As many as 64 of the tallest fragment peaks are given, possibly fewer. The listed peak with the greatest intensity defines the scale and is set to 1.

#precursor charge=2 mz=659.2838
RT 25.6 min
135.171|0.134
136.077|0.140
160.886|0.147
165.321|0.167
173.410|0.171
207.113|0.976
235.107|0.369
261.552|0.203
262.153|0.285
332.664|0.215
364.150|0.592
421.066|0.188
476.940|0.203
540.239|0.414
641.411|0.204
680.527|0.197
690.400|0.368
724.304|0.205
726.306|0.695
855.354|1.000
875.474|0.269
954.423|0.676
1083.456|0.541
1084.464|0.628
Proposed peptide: SFEVEGEYDSR [almost certain]
PTMs: none
Calculated mass: 1316.5521 Da
Intensity explained: 70%
Protein match: Phosphoribosylformylglycinamidine synthase subunit PurS (purS, A0A0D8FVY1)
Taxon: Ferrimicrobium acidiphilum
Observed mass: 1316.553 Da
Residues whose order the peaks leave open: S1-F2, G6-E7, Y8-D9, S10-R11
Annotated peaks:
135.171|0.134 none
136.077|0.140 immonium Y
160.886|0.147 none
165.321|0.167 none
173.410|0.171 none
207.113|0.976 a(2)
235.107|0.369 b(2)
261.552|0.203 none
262.153|0.285 y(2)
332.664|0.215 none
364.150|0.592 b(3)
421.066|0.188 none
476.940|0.203 none
540.239|0.414 y(4)
641.411|0.204 none
680.527|0.197 none
690.400|0.368 none
724.304|0.205 none
726.306|0.695 y(6)
855.354|1.000 y(7)
875.474|0.269 none
954.423|0.676 y(8)
1083.456|0.541 y(9)
1084.464|0.628 y(9) 13C

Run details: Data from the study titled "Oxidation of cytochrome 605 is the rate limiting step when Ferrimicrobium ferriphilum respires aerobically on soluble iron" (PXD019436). The sample was taken from Ferrimicrobium acidiphilum DSM 19497. Recorded for this sample: strain: DSM 19497; material: cells. Proteolysis: trypsin. Acquisition details: instrument Orbitrap Fusion, fragmentation HCD.